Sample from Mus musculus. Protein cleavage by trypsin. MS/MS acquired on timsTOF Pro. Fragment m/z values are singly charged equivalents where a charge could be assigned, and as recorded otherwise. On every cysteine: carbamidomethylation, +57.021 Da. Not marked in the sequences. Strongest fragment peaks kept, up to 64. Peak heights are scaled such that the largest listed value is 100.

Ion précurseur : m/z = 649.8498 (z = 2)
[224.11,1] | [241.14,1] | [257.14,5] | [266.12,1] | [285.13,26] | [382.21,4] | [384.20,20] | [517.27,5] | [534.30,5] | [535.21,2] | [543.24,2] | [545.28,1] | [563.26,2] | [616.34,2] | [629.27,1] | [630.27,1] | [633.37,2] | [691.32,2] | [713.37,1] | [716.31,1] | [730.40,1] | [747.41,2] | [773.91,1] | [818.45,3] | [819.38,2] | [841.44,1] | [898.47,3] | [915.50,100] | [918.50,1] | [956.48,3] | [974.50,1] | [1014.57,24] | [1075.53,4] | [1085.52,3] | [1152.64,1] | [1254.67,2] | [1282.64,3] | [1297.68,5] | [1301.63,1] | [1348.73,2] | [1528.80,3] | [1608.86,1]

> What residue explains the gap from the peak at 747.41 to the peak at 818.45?
With a residue mass of 71.04, alanine (A) matches the gap of 71.04.

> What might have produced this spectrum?
* FHVPANVPYVR, probability 0.99

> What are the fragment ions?
y4 (534.30) | y5 (633.37) | y6 (747.41) | y7 (818.45) | y8 (915.50) | y9 (1014.57) | b2 (285.13) | b3 (384.20) | y4-NH3 (517.27) | y5-NH3 (616.34) | y8-NH3 (898.47) | a2 (257.14) | internal-VPAN (382.21)